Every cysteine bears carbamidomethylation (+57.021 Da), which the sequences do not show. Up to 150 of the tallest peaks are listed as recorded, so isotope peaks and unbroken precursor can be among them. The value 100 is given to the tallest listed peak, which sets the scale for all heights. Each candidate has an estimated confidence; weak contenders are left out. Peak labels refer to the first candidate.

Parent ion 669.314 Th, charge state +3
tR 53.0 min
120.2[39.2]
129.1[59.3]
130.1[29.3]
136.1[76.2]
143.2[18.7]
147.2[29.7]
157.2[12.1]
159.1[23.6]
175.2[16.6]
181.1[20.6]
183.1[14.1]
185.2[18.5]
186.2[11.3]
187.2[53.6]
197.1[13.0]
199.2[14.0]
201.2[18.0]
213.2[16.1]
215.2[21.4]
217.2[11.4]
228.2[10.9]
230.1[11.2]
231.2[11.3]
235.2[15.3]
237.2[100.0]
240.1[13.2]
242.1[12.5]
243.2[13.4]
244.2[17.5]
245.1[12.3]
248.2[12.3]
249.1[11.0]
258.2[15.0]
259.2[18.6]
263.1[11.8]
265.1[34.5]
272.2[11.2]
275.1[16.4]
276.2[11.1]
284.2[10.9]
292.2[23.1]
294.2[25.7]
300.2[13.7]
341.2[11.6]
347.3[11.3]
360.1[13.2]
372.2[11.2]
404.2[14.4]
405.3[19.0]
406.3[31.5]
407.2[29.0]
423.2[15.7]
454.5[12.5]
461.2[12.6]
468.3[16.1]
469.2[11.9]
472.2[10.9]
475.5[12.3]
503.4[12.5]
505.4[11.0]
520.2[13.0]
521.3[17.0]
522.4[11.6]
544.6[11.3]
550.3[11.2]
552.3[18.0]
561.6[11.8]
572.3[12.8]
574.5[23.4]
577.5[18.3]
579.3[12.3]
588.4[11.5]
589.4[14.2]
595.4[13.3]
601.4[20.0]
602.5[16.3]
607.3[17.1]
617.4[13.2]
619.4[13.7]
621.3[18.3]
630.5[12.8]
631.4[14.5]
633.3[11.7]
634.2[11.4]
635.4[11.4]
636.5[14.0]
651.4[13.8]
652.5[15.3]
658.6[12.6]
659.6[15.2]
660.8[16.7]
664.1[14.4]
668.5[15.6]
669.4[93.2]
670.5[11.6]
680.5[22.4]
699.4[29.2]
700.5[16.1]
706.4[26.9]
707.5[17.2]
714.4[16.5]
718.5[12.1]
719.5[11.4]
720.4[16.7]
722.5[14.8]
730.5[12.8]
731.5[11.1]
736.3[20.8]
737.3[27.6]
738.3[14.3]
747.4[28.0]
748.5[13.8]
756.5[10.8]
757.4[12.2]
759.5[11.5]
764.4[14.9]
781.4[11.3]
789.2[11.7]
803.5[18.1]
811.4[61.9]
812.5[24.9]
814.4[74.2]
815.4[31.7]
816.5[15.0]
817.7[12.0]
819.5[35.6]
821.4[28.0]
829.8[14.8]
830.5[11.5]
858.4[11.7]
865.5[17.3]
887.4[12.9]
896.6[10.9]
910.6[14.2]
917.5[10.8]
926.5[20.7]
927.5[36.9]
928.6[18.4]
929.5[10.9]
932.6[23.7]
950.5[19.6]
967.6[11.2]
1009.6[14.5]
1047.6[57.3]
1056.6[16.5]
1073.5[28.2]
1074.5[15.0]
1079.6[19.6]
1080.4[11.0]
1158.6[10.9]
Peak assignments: y1 = 147.2, y2 = 294.2, y3 = 423.2, y4 = 552.3, y5 = 699.4, y6 = 814.4, y7 = 927.5, y8 = 1056.6, y14++ = 896.6, b2 = 215.2, b4 = 472.2, b5 = 601.4, b6 = 764.4, b7 = 821.4, b8 = 950.5, b9 = 1079.6, y1-H2O = 129.1, y3-H2O = 405.3, b6-NH3 = 747.4, a2 = 187.2, imm F = 120.2, imm Y = 136.1, y5 iso1 = 700.5, b6-NH3 iso1 = 748.5, y6 iso1 = 815.4, y7 iso1 = 928.6, b9 iso1 = 1080.4
Best candidate: TLKEEYGEEIDFEEFK
Est. probability: 0.99
Modifications: none; Share of listed intensity explained: 26%; Cleavages seen: 13 of 15; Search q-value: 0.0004; Protein: EF-hand domain-containing protein (A0A913YRM7); Taxon: Exaiptasia diaphana

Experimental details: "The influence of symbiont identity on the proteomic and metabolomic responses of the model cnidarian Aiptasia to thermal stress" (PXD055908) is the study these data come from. The sample analysed here came from Exaiptasia diaphana. Experimental condition: material: host tissue fraction (symbionts removed). Proteins were cut into peptides with trypsin. Instrument: Orbitrap Fusion Lumos, HCD. Expect fragment mass errors of up to 0.5 m/z.